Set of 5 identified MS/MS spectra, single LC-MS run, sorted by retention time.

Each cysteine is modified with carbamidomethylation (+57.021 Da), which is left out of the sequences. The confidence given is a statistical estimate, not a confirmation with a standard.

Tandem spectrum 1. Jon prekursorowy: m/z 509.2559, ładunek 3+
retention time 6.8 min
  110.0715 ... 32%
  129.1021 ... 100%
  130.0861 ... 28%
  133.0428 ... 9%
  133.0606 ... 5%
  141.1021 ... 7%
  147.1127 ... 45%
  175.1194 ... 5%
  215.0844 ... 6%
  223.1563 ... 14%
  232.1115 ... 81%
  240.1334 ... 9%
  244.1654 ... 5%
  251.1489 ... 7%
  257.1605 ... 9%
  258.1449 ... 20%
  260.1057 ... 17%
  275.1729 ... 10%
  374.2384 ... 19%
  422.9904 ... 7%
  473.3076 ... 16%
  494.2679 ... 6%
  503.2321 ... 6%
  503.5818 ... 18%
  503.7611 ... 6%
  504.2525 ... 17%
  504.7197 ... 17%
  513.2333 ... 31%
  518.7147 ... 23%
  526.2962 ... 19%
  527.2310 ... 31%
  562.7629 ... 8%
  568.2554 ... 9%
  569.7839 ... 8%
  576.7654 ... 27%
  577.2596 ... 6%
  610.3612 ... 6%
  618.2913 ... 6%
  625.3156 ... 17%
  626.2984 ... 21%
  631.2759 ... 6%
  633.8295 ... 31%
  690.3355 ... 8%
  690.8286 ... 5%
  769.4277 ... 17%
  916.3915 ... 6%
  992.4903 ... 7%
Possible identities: {"CVKDQNGNHVVQK": 0.99}
Elemental formula: C62H104N22O21S | Calculated mass: 1524.7467 Da | Share of listed intensity explained: 74% | Bonds covered: 8 of 12 | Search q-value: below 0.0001 | Measured neutral mass: 1524.746 Da | Residues the ladder does not order: C1-V2, Q5-N8
Annotation:
  110.0715 ... 32% [imm H]
  129.1021 ... 100% [y1-H2O]
  130.0861 ... 28% [y1-NH3]
  133.0428 ... 9% [a1]
  133.0606 ... 5% [?]
  141.1021 ... 7% [?]
  147.1127 ... 45% [y1]
  175.1194 ... 5% [?]
  215.0844 ... 6% [?]
  223.1563 ... 14% [?]
  232.1115 ... 81% [a2]
  240.1334 ... 9% [?]
  244.1654 ... 5% [?]
  251.1489 ... 7% [?]
  257.1605 ... 9% [y2-H2O]
  258.1449 ... 20% [y2-NH3]
  260.1057 ... 17% [b2]
  275.1729 ... 10% [y2]
  374.2384 ... 19% [y3]
  422.9904 ... 7% [?]
  473.3076 ... 16% [y4]
  494.2679 ... 6% [?]
  503.2321 ... 6% [b4]
  503.5818 ... 18% [prec-NH3^3]
  503.7611 ... 6% [y9-NH3^2]
  504.2525 ... 17% [?]
  504.7197 ... 17% [?]
  513.2333 ... 31% [?]
  518.7147 ... 23% [b9-NH3^2]
  526.2962 ... 19% [?]
  527.2310 ... 31% [b9^2]
  562.7629 ... 8% [?]
  568.2554 ... 9% [b10-NH3^2]
  569.7839 ... 8% [y10^2]
  576.7654 ... 27% [b10^2]
  577.2596 ... 6% [?]
  610.3612 ... 6% [y5]
  618.2913 ... 6% [?]
  625.3156 ... 17% [y11-NH3^2]
  626.2984 ... 21% [b11^2]
  631.2759 ... 6% [?]
  633.8295 ... 31% [y11^2]
  690.3355 ... 8% [b12^2]
  690.8286 ... 5% [?]
  769.4277 ... 17% [?]
  916.3915 ... 6% [b8]
  992.4903 ... 7% [?]

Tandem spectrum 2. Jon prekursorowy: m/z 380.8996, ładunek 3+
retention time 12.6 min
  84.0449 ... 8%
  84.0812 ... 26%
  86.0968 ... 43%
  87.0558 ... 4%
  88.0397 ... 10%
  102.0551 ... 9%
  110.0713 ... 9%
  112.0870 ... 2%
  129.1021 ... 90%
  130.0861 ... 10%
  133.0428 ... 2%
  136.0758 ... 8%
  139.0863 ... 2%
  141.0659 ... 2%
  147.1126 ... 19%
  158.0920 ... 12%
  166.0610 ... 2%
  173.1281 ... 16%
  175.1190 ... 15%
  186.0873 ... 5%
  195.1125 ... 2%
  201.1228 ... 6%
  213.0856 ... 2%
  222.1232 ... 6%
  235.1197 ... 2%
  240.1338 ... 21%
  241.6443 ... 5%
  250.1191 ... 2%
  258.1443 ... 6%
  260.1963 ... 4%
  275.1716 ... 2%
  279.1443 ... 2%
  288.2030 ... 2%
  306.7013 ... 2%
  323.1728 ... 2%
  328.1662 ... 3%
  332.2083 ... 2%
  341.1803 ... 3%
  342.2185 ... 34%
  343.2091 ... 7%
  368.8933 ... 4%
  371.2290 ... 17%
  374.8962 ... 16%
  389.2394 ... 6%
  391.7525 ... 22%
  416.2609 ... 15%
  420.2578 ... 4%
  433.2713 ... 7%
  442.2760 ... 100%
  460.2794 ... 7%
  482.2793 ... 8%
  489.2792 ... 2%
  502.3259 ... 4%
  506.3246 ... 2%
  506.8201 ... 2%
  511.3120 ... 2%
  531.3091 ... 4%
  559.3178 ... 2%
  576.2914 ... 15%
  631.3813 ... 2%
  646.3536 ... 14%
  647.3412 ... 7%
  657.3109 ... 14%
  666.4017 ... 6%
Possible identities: {"EKTVAIRPAR": 0.99}
Elemental formula: C49H89N17O14 | Calculated mass: 1139.6775 Da | Share of listed intensity explained: 54% | Bonds covered: 7 of 9 | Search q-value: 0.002 | Measured neutral mass: 1139.677 Da | Residues the ladder does not order: I6-R7, P8-A9
Annotation:
  84.0449 ... 8% [imm E-H2O]
  84.0812 ... 26% [imm K-NH3]
  86.0968 ... 43% [imm L/I]
  87.0558 ... 4% [?]
  88.0397 ... 10% [?]
  102.0551 ... 9% [a1]
  110.0713 ... 9% [?]
  112.0870 ... 2% [imm R-NH3]
  129.1021 ... 90% [?]
  130.0861 ... 10% [?]
  133.0428 ... 2% [?]
  136.0758 ... 8% [?]
  139.0863 ... 2% [?]
  141.0659 ... 2% [?]
  147.1126 ... 19% [?]
  158.0920 ... 12% [y1-NH3]
  166.0610 ... 2% [?]
  173.1281 ... 16% [internal-TV-CO]
  175.1190 ... 15% [y1]
  186.0873 ... 5% [?]
  195.1125 ... 2% [?]
  201.1228 ... 6% [internal-TV]
  213.0856 ... 2% [?]
  222.1232 ... 6% [?]
  235.1197 ... 2% [?]
  240.1338 ... 21% [b2-H2O]
  241.6443 ... 5% [y4-NH3^2]
  250.1191 ... 2% [?]
  258.1443 ... 6% [b2]
  260.1963 ... 4% [?]
  275.1716 ... 2% [?]
  279.1443 ... 2% [?]
  288.2030 ... 2% [?]
  306.7013 ... 2% [y5^2]
  323.1728 ... 2% [?]
  328.1662 ... 3% [?]
  332.2083 ... 2% [?]
  341.1803 ... 3% [b3-H2O]
  342.2185 ... 34% [y6^2]
  343.2091 ... 7% [y3]
  368.8933 ... 4% [?]
  371.2290 ... 17% [?]
  374.8962 ... 16% [prec-H2O^3]
  389.2394 ... 6% [?]
  391.7525 ... 22% [y7^2]
  416.2609 ... 15% [?]
  420.2578 ... 4% [?]
  433.2713 ... 7% [y8-H2O^2]
  442.2760 ... 100% [y8^2]
  460.2794 ... 7% [?]
  482.2793 ... 8% [y4-NH3]
  489.2792 ... 2% [?]
  502.3259 ... 4% [?]
  506.3246 ... 2% [y9^2]
  506.8201 ... 2% [?]
  511.3120 ... 2% [?]
  531.3091 ... 4% [?]
  559.3178 ... 2% [?]
  576.2914 ... 15% [?]
  631.3813 ... 2% [?]
  646.3536 ... 14% [?]
  647.3412 ... 7% [?]
  657.3109 ... 14% [?]
  666.4017 ... 6% [y6-NH3]

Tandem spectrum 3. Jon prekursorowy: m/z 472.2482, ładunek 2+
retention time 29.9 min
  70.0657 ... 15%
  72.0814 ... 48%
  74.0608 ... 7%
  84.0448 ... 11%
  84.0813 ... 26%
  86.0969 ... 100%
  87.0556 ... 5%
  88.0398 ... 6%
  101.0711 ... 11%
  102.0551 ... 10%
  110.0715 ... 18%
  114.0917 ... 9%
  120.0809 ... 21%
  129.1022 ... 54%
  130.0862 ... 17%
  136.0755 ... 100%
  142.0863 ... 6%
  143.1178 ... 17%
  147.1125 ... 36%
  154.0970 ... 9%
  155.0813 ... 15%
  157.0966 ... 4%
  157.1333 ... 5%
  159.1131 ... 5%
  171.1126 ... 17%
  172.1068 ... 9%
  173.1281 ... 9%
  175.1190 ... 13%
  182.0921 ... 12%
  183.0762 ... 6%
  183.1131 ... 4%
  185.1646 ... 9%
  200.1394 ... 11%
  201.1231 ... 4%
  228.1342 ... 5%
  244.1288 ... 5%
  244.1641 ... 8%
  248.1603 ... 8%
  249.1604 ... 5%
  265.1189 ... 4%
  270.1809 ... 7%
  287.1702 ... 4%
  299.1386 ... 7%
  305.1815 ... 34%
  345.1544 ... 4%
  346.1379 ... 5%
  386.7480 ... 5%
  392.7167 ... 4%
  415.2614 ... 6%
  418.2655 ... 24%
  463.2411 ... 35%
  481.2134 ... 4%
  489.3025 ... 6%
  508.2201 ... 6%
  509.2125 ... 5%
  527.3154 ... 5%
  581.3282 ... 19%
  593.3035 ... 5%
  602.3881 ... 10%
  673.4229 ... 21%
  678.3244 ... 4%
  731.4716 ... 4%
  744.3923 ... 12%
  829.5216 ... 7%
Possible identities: {"QAYYIGTK": 0.99}
Elemental formula: C44H66N10O13 | Calculated mass: 942.4811 Da | Share of listed intensity explained: 59% | Bonds covered: 6 of 7 | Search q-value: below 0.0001 | Measured neutral mass: 942.482 Da | Residues the ladder does not order: Q1-A2
Annotation:
  70.0657 ... 15% [?]
  72.0814 ... 48% [?]
  74.0608 ... 7% [imm T]
  84.0448 ... 11% [imm Q-NH3]
  84.0813 ... 26% [imm K-NH3]
  86.0969 ... 100% [imm L/I]
  87.0556 ... 5% [?]
  88.0398 ... 6% [?]
  101.0711 ... 11% [a1]
  102.0551 ... 10% [?]
  110.0715 ... 18% [?]
  114.0917 ... 9% [?]
  120.0809 ... 21% [?]
  129.1022 ... 54% [y1-H2O]
  130.0862 ... 17% [y1-NH3]
  136.0755 ... 100% [imm Y]
  142.0863 ... 6% [?]
  143.1178 ... 17% [?]
  147.1125 ... 36% [y1]
  154.0970 ... 9% [?]
  155.0813 ... 15% [?]
  157.0966 ... 4% [?]
  157.1333 ... 5% [?]
  159.1131 ... 5% [?]
  171.1126 ... 17% [?]
  172.1068 ... 9% [a2]
  173.1281 ... 9% [?]
  175.1190 ... 13% [?]
  182.0921 ... 12% [b2-H2O]
  183.0762 ... 6% [b2-NH3]
  183.1131 ... 4% [?]
  185.1646 ... 9% [?]
  200.1394 ... 11% [?]
  201.1231 ... 4% [y4-NH3^2]
  228.1342 ... 5% [?]
  244.1288 ... 5% [?]
  244.1641 ... 8% [?]
  248.1603 ... 8% [y2]
  249.1604 ... 5% [?]
  265.1189 ... 4% [?]
  270.1809 ... 7% [?]
  287.1702 ... 4% [y3-H2O]
  299.1386 ... 7% [?]
  305.1815 ... 34% [y3]
  345.1544 ... 4% [b3-H2O]
  346.1379 ... 5% [b3-NH3]
  386.7480 ... 5% [?]
  392.7167 ... 4% [?]
  415.2614 ... 6% [?]
  418.2655 ... 24% [y4]
  463.2411 ... 35% [prec-H2O^2]
  481.2134 ... 4% [?]
  489.3025 ... 6% [?]
  508.2201 ... 6% [b4-H2O]
  509.2125 ... 5% [?]
  527.3154 ... 5% [?]
  581.3282 ... 19% [y5]
  593.3035 ... 5% [?]
  602.3881 ... 10% [?]
  673.4229 ... 21% [?]
  678.3244 ... 4% [b6-H2O]
  731.4716 ... 4% [?]
  744.3923 ... 12% [y6]
  829.5216 ... 7% [?]
Probably co-isolated: LGVAIDKVK, charge 2, m/z 471.80; its peaks: 171.1126 [b2], 270.1809 [b3], 489.3025 [y4], 602.3881 [y5], 673.4229 [y6]

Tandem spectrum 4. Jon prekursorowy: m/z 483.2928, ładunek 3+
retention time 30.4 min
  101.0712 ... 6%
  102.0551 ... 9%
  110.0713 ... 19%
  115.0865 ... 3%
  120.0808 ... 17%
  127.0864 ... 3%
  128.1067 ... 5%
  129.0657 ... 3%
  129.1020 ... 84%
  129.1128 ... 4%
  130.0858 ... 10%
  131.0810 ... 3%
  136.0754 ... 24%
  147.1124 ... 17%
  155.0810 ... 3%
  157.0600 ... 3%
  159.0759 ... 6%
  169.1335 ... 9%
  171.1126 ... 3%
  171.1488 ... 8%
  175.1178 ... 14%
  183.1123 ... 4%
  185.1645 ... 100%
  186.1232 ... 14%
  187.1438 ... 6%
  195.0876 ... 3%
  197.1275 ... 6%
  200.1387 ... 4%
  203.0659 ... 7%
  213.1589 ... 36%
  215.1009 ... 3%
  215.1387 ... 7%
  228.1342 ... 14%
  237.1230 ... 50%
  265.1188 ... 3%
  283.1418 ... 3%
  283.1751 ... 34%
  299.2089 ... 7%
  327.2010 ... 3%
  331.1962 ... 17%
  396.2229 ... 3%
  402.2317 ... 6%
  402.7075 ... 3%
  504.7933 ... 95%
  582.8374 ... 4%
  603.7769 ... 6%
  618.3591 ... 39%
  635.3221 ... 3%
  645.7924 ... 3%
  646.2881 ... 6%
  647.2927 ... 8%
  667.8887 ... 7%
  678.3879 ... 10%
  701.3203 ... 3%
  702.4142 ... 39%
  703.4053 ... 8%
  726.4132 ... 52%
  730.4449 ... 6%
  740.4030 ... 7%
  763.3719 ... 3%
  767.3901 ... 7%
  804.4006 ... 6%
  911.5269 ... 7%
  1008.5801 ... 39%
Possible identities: {"LVAGVPGKPVQAPSK": 0.99}
Elemental formula: C66H114N18O18 | Calculated mass: 1446.8558 Da | Share of listed intensity explained: 66% | Bonds covered: 9 of 14 | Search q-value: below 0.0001 | Measured neutral mass: 1446.857 Da | Residues the ladder does not order: G4-V5, G7-K8, P9-Q11, P13-S14
Annotation:
  101.0712 ... 6% [imm Q]
  102.0551 ... 9% [?]
  110.0713 ... 19% [?]
  115.0865 ... 3% [?]
  120.0808 ... 17% [?]
  127.0864 ... 3% [internal-PG-CO]
  128.1067 ... 5% [?]
  129.0657 ... 3% [internal-AG]
  129.1020 ... 84% [y1-H2O]
  129.1128 ... 4% [?]
  130.0858 ... 10% [y1-NH3]
  131.0810 ... 3% [?]
  136.0754 ... 24% [?]
  147.1124 ... 17% [y1]
  155.0810 ... 3% [internal-PG]
  157.0600 ... 3% [?]
  159.0759 ... 6% [?]
  169.1335 ... 9% [internal-VP-CO]
  171.1126 ... 3% [internal-VA]
  171.1488 ... 8% [?]
  175.1178 ... 14% [?]
  183.1123 ... 4% [?]
  185.1645 ... 100% [a2]
  186.1232 ... 14% [internal-GK]
  187.1438 ... 6% [?]
  195.0876 ... 3% [?]
  197.1275 ... 6% [internal-VP]
  200.1387 ... 4% [internal-VQ-CO]
  203.0659 ... 7% [?]
  213.1589 ... 36% [b2]
  215.1009 ... 3% [?]
  215.1387 ... 7% [?]
  228.1342 ... 14% [internal-VQ]
  237.1230 ... 50% [?]
  265.1188 ... 3% [?]
  283.1418 ... 3% [?]
  283.1751 ... 34% [internal-PGK]
  299.2089 ... 7% [?]
  327.2010 ... 3% [internal-VAGV]
  331.1962 ... 17% [y3]
  396.2229 ... 3% [internal-PVQA]
  402.2317 ... 6% [y4]
  402.7075 ... 3% [?]
  504.7933 ... 95% [y10^2]
  582.8374 ... 4% [y12^2]
  603.7769 ... 6% [?]
  618.3591 ... 39% [y13^2]
  635.3221 ... 3% [?]
  645.7924 ... 3% [?]
  646.2881 ... 6% [?]
  647.2927 ... 8% [?]
  667.8887 ... 7% [y14^2]
  678.3879 ... 10% [?]
  701.3203 ... 3% [?]
  702.4142 ... 39% [?]
  703.4053 ... 8% [?]
  726.4132 ... 52% [y7]
  730.4449 ... 6% [?]
  740.4030 ... 7% [?]
  763.3719 ... 3% [?]
  767.3901 ... 7% [?]
  804.4006 ... 6% [?]
  911.5269 ... 7% [y9]
  1008.5801 ... 39% [y10]

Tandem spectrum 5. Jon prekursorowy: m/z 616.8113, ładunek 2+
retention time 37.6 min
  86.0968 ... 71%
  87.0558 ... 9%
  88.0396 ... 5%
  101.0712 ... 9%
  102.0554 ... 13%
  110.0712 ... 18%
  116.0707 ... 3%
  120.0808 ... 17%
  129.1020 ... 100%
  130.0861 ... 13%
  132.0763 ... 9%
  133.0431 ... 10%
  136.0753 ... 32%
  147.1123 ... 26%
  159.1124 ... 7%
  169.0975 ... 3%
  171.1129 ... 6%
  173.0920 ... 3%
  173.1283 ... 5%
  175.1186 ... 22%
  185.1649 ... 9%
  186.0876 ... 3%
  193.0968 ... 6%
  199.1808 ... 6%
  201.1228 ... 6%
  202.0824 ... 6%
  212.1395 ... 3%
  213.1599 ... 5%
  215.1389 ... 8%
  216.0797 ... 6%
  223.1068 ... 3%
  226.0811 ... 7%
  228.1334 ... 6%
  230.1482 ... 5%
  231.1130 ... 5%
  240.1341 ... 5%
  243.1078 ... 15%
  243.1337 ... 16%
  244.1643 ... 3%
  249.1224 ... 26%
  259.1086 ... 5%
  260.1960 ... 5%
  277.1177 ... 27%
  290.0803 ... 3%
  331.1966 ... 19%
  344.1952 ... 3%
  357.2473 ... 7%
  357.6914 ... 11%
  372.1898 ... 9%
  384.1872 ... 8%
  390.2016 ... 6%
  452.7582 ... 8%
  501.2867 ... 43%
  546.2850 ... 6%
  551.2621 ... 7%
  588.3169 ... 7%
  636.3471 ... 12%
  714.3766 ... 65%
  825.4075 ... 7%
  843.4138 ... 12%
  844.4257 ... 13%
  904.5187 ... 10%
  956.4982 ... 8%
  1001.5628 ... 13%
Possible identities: {"EFLEPASQPSK": 0.99}
Elemental formula: C55H85N13O19 | Calculated mass: 1231.6085 Da | Share of listed intensity explained: 57% | Bonds covered: 6 of 10 | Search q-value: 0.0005 | Measured neutral mass: 1231.608 Da | Residues the ladder does not order: E1-F2, P5-A6, S7-Q8, P9-S10
Annotation:
  86.0968 ... 71% [imm L/I]
  87.0558 ... 9% [?]
  88.0396 ... 5% [?]
  101.0712 ... 9% [imm Q]
  102.0554 ... 13% [a1]
  110.0712 ... 18% [?]
  116.0707 ... 3% [?]
  120.0808 ... 17% [imm F]
  129.1020 ... 100% [y1-H2O]
  130.0861 ... 13% [y1-NH3]
  132.0763 ... 9% [?]
  133.0431 ... 10% [?]
  136.0753 ... 32% [?]
  147.1123 ... 26% [y1]
  159.1124 ... 7% [?]
  169.0975 ... 3% [internal-PA]
  171.1129 ... 6% [?]
  173.0920 ... 3% [?]
  173.1283 ... 5% [?]
  175.1186 ... 22% [?]
  185.1649 ... 9% [?]
  186.0876 ... 3% [?]
  193.0968 ... 6% [?]
  199.1808 ... 6% [?]
  201.1228 ... 6% [?]
  202.0824 ... 6% [?]
  212.1395 ... 3% [?]
  213.1599 ... 5% [?]
  215.1389 ... 8% [internal-LE-CO]
  216.0797 ... 6% [?]
  223.1068 ... 3% [?]
  226.0811 ... 7% [?]
  228.1334 ... 6% [?]
  230.1482 ... 5% [?]
  231.1130 ... 5% [?]
  240.1341 ... 5% [?]
  243.1078 ... 15% [?]
  243.1337 ... 16% [internal-LE]
  244.1643 ... 3% [?]
  249.1224 ... 26% [a2]
  259.1086 ... 5% [b2-H2O]
  260.1960 ... 5% [?]
  277.1177 ... 27% [b2]
  290.0803 ... 3% [?]
  331.1966 ... 19% [y3]
  344.1952 ... 3% [?]
  357.2473 ... 7% [?]
  357.6914 ... 11% [y7^2]
  372.1898 ... 9% [b3-H2O]
  384.1872 ... 8% [internal-PASQ]
  390.2016 ... 6% [b3]
  452.7582 ... 8% [?]
  501.2867 ... 43% [?]
  546.2850 ... 6% [y5]
  551.2621 ... 7% [?]
  588.3169 ... 7% [?]
  636.3471 ... 12% [?]
  714.3766 ... 65% [y7]
  825.4075 ... 7% [y8-H2O]
  843.4138 ... 12% [y8]
  844.4257 ... 13% [?]
  904.5187 ... 10% [?]
  956.4982 ... 8% [y9]
  1001.5628 ... 13% [?]

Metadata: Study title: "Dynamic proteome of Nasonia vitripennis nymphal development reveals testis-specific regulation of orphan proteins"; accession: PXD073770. Taxonomy: Nasonia vitripennis. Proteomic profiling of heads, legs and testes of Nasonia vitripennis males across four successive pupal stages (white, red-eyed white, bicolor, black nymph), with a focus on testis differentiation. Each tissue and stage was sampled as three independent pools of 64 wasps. Digest: trypsin. Instrument of acquisition: Q Exactive HF.